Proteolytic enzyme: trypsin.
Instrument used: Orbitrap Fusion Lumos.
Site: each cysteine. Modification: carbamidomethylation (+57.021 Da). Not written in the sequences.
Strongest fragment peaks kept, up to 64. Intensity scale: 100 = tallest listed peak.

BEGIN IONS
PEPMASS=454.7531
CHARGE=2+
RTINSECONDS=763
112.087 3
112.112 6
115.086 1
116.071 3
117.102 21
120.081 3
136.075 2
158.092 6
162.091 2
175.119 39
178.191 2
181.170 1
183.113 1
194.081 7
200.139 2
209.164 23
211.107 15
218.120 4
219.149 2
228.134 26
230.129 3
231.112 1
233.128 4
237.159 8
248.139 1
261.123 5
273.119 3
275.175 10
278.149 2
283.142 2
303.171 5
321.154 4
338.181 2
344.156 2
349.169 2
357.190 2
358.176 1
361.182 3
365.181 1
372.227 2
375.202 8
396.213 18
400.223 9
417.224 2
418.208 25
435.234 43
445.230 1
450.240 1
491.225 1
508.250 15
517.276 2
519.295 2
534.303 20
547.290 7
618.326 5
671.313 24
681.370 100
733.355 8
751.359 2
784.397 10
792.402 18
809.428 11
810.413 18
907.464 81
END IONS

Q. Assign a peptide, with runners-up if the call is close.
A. QVFVPYR
How sure: 90%
Lower-ranked matches: VQFVPYR, 5%

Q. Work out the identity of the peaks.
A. 175.119: y1, 338.181: y2, 435.234: y3, 534.303: y4, 681.370: y5, 228.134: b2, 375.202: b3, 158.092: y1-NH3, 321.154: y2-NH3, 417.224: y3-H2O, 418.208: y3-NH3, 517.276: y4-NH3, 211.107: b2-NH3, 357.190: b3-H2O, 358.176: b3-NH3, 200.139: a2, 233.128: internal PY-CO, 261.123: internal PY, 112.087: Imm-R-NH3, 120.081: Imm-F, 136.075: Imm-Y

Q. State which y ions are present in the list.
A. y1, y2, y3, y4 and y5.

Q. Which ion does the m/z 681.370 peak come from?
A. The ion y5 accounts for m/z 681.370: the last 5 residues (FVPYR), charge 1+.

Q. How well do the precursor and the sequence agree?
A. The error is +0.1 ppm, given a calculated m/z of 454.7531.

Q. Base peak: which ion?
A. That peak, m/z 681.370, is y5: the last 5 residues (FVPYR), charge 1+.